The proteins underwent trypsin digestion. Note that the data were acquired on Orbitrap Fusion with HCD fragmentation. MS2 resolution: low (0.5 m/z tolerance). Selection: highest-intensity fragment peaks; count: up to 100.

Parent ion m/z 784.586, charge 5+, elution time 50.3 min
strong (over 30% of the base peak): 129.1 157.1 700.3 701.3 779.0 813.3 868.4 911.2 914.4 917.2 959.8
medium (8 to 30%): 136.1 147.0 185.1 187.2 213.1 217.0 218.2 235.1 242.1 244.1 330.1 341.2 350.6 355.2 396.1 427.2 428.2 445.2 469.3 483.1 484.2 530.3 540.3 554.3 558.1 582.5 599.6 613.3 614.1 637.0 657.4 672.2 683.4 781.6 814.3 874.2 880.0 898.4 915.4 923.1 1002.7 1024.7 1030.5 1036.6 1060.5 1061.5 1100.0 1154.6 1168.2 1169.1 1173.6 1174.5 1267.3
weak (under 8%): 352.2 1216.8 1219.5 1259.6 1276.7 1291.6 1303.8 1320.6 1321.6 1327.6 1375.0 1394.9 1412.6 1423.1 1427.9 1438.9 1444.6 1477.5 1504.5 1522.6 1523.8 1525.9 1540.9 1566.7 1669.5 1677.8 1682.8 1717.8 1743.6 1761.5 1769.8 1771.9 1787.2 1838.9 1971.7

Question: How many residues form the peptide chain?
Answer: The peptide is 34 residues long.

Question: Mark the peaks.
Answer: y1 = 147.0, y2 = 218.2, y3 = 355.2, y4 = 484.2, y5 = 613.3, y6 = 700.3, y6(2+) = 350.6, y7 = 813.3, y8 = 914.4, b2 = 185.1, b6(2+) = 352.2, b9 = 1060.5, b10 = 1173.6, b11 = 1320.6, b13 = 1522.6, b17(3+) = 657.4, b19(2+) = 1100.0, b20(2+) = 1168.2, b20(3+) = 779.0, b21(2+) = 1216.8, b22(2+) = 1267.3, b23(3+) = 874.2, b24(2+) = 1375.0, b24(3+) = 917.2, b25(2+) = 1438.9, b25(3+) = 959.8, b26(3+) = 1002.7, y1-18 = 129.1, y10-17 = 1154.6, b5-17 = 558.1, a2 = 157.1, imm(Y) = 136.1, y6 M+1 = 701.3, y7 M+1 = 814.3, y8 M+1 = 915.4, b9 M+1 = 1061.5, b13 M+1 = 1523.8

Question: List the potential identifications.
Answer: ALDQFKEEVIFSDKGYVVEHPTSQQETISEEHAK (secure)

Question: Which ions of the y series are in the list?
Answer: y1, y2, y3, y4, y5, y6, y7 and y8.

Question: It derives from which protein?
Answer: Reticulon (rtn4.L, Q6JRV8), residues 224 to 257; number of other genes with the same peptide: 2.